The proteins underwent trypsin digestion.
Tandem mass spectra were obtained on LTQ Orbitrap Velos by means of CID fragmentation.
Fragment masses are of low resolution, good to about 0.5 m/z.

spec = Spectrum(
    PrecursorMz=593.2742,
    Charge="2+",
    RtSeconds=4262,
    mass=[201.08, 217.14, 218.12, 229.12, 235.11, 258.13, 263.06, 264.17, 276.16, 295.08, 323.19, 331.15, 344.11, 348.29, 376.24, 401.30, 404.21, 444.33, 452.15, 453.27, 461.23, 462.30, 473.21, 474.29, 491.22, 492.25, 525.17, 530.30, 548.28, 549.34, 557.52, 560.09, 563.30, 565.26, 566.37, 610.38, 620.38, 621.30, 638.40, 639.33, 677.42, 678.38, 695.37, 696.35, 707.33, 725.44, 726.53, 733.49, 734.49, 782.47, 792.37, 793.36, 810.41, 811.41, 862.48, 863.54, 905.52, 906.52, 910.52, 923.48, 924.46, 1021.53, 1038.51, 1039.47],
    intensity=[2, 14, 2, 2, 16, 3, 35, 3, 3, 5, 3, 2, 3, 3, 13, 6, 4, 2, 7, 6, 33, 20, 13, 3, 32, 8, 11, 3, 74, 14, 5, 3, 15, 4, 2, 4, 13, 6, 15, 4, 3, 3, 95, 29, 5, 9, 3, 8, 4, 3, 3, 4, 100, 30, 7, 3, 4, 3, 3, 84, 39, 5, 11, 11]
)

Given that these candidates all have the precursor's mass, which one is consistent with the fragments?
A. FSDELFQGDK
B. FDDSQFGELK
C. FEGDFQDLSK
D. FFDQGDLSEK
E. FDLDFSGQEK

Pick E, FDLDFSGQEK.

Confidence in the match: 0.99
What each peak is: 235.11: a2+, 258.13: y2-H2O+, 263.06: b2+, 276.16: y2+, 376.24: b3+, 404.21: y3+, 444.33: y4-NH3+, 461.23: y4+, 473.21: b4-H2O+, 474.29: b4-H2O+ M+1, 491.22: b4+, 492.25: b4+ M+1, 530.30: y5-H2O+, 548.28: y5+, 549.34: y5+ M+1, 620.38: b5-H2O+, 621.30: b5-H2O+ M+1, 638.40: b5+, 639.33: b5+ M+1, 677.42: y6-H2O+, 695.37: y6+, 696.35: y6+ M+1, 707.33: b6-H2O+, 725.44: b6+, 726.53: b6+ M+1, 782.47: b7+, 792.37: y7-H2O+, 793.36: y7-NH3+, 810.41: y7+, 811.41: y7+ M+1, 905.52: y8-H2O+, 910.52: b8+, 923.48: y8+, 924.46: y8+ M+1, 1038.51: y9+